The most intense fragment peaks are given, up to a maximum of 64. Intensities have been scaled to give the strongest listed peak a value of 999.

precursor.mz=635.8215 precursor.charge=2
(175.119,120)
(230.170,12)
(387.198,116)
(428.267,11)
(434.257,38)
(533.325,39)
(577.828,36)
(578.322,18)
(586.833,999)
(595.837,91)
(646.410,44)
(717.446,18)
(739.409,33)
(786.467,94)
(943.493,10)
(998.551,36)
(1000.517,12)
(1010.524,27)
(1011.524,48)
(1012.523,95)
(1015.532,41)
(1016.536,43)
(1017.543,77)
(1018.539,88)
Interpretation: (+304.21)-EVLAS(+79.97)PDR (prob. 0.99)
PTMs: a TMTpro tag on the N-terminus and phosphorylation on S5
Error: -0.5 ppm
Matched intensity: 72%
Bond coverage: 6 of 7
From protein: 182 kDa tankyrase-1-binding protein (TNKS1BP1, Q9C0C2)
Peak annotations:
(175.119,120) (y1)
(230.170,12) (unknown)
(387.198,116) (y3)
(428.267,11) (unknown)
(434.257,38) (b1)
(533.325,39) (b2)
(577.828,36) (unknown)
(578.322,18) (unknown)
(586.833,999) (precursor-H3PO4²⁺)
(595.837,91) (unknown)
(646.410,44) (b3)
(717.446,18) (b4)
(739.409,33) (y7-H3PO4)
(786.467,94) (b5-H3PO4)
(943.493,10) (unknown)
(998.551,36) (b7-H3PO4)
(1000.517,12) (unknown)
(1010.524,27) (unknown)
(1011.524,48) (unknown)
(1012.523,95) (unknown)
(1015.532,41) (unknown)
(1016.536,43) (unknown)
(1017.543,77) (unknown)
(1018.539,88) (unknown)

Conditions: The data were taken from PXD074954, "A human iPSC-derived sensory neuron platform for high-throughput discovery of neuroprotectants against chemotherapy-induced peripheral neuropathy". Organism of origin: Homo sapiens. The sample: run type: fraction series; extract: Fe-NTA phosphopeptide enrichment; fraction: 19. Digest: trypsin. The instrument in this experiment was Orbitrap Ascend; ions were fragmented by HCD.